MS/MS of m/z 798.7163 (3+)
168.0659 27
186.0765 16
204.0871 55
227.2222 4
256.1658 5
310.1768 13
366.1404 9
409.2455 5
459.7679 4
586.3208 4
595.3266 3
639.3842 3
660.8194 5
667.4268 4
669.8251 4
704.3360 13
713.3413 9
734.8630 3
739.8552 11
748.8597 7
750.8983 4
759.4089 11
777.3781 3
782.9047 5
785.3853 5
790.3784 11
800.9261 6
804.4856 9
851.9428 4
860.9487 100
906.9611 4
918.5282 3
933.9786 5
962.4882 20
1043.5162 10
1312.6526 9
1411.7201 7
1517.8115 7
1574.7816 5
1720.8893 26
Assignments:
y2 310.1768
y3 409.2455
b3 256.1658
b6 639.3842
HexNAc-2H2O 168.0659
HexNAc-H2O 186.0765
HexNAc 204.0871
HexHexNAc 366.1404
Y0^2 759.4089
Y1^2 860.9487
Y1+Fuc^2 933.9786
Y2^2 962.4882
Y3^2 1043.5162
Y0 1517.8115
Y1 1720.8893
Best match: GVVINRPN[Glycan:HexNAc2Hex2Fuc1]GSDVYK (0.90)
Formula: C100H164N22O45
Explained intensity: 68%
Protein's organism: Danio rerio
Measured neutral mass: 2393.127 Da
Residues the ladder does not order: G1-V3, I4-R6, P7-D11, Y13-K14

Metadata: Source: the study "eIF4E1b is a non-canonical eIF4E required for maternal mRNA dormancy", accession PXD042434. Material from Danio rerio was analysed. The sample was digested using trypsin. How were the ions fragmented? By HCD.